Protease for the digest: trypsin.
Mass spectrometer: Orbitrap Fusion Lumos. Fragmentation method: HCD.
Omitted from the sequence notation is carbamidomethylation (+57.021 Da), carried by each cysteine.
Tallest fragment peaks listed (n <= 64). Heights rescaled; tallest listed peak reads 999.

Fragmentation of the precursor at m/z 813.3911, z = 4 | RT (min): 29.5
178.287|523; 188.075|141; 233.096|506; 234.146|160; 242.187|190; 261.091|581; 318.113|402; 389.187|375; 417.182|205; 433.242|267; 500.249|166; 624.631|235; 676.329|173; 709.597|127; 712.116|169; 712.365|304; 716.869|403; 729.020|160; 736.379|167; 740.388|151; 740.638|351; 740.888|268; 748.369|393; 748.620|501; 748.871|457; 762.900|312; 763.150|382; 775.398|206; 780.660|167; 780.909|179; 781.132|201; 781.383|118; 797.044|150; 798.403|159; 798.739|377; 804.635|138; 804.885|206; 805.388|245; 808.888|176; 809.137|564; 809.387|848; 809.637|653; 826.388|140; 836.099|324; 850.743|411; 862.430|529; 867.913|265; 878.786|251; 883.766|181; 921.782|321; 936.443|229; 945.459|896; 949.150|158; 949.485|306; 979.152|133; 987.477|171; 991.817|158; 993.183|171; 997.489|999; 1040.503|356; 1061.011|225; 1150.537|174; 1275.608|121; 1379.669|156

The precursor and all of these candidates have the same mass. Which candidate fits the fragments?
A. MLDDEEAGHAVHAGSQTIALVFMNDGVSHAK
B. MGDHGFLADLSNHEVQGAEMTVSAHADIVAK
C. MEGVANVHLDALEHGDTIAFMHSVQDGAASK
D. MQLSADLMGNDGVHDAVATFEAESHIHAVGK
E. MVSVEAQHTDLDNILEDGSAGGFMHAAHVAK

C = MEGVANVHLDALEHGDTIAFMHSVQDGAASK. Match counts for b and y ions: 1 for A, 1 for B, 25 for C, 3 for D and 2 for E.

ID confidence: 0.99
Peak annotations: 233.096 -> a2 | 234.146 -> y2 | 261.091 -> b2 | 318.113 -> b3 | 389.187 -> a4 | 417.182 -> b4 | 433.242 -> y5 | 500.249 -> y10++ | 624.631 -> y18+++ | 676.329 -> y7 | 729.020 -> y21+++ | 748.369 -> y29++++ | 748.620 -> y29++++ isotope | 748.871 -> y29++++ 2nd isotope | 775.398 -> y8 | 797.044 -> b22+++ | 808.888 -> p-H2O++++ | 809.137 -> p-NH3++++ | 809.387 -> p-NH3++++ isotope | 809.637 -> p-NH3++++ 2nd isotope | 850.743 -> y24+++ | 862.430 -> y9 | 867.913 -> y17++ | 883.766 -> y25+++ | 921.782 -> y26+++ | 936.443 -> y18++ | 945.459 -> y27+++ | 987.477 -> b19++ | 997.489 -> y29+++ | 1040.503 -> y30+++ | 1061.011 -> b20++ | 1150.537 -> y22++ | 1275.608 -> y24++ | 1379.669 -> b13